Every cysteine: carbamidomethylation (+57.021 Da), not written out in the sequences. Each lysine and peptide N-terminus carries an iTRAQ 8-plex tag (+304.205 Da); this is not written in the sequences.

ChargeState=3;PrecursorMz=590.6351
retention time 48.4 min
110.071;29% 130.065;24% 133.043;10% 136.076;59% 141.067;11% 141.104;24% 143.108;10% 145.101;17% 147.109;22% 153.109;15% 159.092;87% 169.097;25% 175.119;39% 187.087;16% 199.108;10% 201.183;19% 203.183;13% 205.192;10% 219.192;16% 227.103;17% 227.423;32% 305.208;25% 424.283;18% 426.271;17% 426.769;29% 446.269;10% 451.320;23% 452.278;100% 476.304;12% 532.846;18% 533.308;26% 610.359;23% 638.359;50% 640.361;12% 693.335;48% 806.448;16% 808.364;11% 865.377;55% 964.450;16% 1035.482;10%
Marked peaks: 175.119 y1 +R | 446.269 y4 +SAI | 533.308 y5 +S | 693.335 y6 +C | 808.364 y7 +N[Deamidated] | 865.377 y8 +G | 964.450 y9 +V | 1035.482 y10 +A | 452.278 b1 +F | 638.359 b2 +W | 806.448 b4 +PA | 424.283 a1 | 610.359 a2 | 141.104 PA-CO internal | 169.097 PA internal | 133.043 immonium C(cam) | 159.092 immonium W
Top hit: FWPAVGN[Deamidated]CSSAIR - firm
PTMs: deamidation on N7
Monoisotopic mass: 1768.8873 Da
Error: -2.2 ppm
Backbone bonds with an ion: 10 of 12
Order not fixed by the main ion series: S10-I12

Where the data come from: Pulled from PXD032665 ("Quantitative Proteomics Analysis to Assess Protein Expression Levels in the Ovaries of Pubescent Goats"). The sample is from Capra hircus. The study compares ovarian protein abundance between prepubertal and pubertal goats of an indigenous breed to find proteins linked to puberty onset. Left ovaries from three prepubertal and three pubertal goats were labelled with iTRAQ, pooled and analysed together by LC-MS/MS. The sample: strain: Anhui white goat; material: ovary; itraq mix: prepubertal and pubertal ovaries. The proteins were cleaved with trypsin. Instrument: Q Exactive HF.